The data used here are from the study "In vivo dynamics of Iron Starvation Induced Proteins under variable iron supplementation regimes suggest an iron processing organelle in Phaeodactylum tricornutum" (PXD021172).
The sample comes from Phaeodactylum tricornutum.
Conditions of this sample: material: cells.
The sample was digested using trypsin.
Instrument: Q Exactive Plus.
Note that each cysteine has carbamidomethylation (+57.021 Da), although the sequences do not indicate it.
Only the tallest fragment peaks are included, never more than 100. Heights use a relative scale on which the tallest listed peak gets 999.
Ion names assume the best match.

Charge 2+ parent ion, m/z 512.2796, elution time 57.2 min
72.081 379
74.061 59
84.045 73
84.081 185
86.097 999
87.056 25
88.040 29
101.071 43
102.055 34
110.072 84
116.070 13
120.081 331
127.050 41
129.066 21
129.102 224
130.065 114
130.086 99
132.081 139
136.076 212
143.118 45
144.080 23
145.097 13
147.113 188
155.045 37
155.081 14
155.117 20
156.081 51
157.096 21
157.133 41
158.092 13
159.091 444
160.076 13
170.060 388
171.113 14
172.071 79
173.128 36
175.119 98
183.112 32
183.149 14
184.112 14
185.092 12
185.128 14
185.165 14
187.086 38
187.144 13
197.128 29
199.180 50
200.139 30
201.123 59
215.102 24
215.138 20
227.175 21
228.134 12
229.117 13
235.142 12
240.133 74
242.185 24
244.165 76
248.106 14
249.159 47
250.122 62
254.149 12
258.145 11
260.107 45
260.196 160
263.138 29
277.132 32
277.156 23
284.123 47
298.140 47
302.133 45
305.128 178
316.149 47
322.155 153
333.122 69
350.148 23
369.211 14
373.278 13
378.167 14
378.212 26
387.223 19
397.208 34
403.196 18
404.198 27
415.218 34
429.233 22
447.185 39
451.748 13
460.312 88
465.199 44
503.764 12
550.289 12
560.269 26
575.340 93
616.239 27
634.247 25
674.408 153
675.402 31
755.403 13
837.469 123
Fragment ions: 147.113 is y1+ +K, 260.196 is y2+ +L, 373.278 is y3+ +I, 460.312 is y4+ +S, 575.340 is y5+ +D, 674.408 is y6+ +V, 837.469 is y7+ +Y, 350.148 is b2+ +WY, 129.102 is y1-H2O+, 130.086 is y1-NH3+, 242.185 is y2-H2O+, 322.155 is a2+, 503.764 is parent-NH3++, 173.128 is int SI-CO, 183.112 is int SI-H2O, 199.180 is int IL-CO, 201.123 is int SI, 215.102 is int VD, 227.175 is int IL, 235.142 is int YV-CO, 263.138 is int YV, 284.123 is int VDS-H2O, 298.140 is int DSI-H2O, 302.133 is int VDS, 316.149 is int DSI, 378.167 is int YVD, 415.218 is int VDSI, 429.233 is int DSIL, 465.199 is int YVDS, 72.081 is V immonium, 84.081 is K-NH3 immonium, 86.097 is L/I immonium, 88.040 is D immonium, 136.076 is Y immonium, 159.091 is W immonium
Matches: {"WYVDSILK": "99%"}
Chemical formula: C50H74N10O13
Monoisotopic mass: 1022.5437 Da
Matched intensity: 58%
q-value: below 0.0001
From protein: AP-2 complex subunit alpha (AP1alpha, B7FY75)
Neutral mass: 1022.545 Da
Order not fixed by the main ion series: none